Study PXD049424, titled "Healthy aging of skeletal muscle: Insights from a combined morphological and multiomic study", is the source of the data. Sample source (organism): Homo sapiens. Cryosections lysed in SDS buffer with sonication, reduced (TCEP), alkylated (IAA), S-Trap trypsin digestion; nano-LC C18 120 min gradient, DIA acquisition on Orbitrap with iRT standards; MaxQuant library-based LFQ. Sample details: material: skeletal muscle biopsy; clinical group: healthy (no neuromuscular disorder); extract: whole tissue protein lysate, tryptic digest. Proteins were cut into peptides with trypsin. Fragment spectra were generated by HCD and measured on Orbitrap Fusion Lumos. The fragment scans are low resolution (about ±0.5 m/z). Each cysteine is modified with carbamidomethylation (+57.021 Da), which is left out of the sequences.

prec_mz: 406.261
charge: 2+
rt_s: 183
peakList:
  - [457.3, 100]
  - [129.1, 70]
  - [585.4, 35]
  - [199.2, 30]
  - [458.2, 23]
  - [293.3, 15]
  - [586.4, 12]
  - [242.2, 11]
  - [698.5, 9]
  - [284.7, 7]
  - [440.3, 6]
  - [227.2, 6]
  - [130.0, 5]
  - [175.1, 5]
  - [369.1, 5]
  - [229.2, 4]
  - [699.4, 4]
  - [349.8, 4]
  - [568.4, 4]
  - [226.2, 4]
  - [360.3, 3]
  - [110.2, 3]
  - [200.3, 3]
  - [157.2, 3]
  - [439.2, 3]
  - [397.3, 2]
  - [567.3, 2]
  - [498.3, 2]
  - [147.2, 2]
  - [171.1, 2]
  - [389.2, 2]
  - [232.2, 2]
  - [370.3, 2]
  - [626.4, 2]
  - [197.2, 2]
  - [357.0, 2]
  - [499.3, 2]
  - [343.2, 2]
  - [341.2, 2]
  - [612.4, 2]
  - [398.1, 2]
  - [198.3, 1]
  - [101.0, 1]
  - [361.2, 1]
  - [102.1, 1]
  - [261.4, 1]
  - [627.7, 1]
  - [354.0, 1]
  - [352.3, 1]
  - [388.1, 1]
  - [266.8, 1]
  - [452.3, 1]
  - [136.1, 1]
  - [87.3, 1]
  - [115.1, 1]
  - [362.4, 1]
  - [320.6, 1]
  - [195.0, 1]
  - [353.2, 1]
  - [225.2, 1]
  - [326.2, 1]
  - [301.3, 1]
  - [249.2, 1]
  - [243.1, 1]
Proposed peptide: ILKPQGR [65%] / LIKPQGR [30%]
These differ only by I and L, which have the same mass.
Neutral mass: 810.507 Da
Fragment annotation, taking the likeliest candidate:
mz,ion
157.2,y_1-H2O
175.1,y_1
199.2,a_2
227.2,b_2
229.2,y_4++
293.3,y_5++
349.8,y_6++
360.3,y_3
397.3,prec-H2O++
440.3,y_4-NH3
457.3,y_4
458.2,y_4 13C
567.3,y_5-H2O
568.4,y_5-NH3
585.4,y_5
586.4,y_5 13C
698.5,y_6
699.4,y_6 13C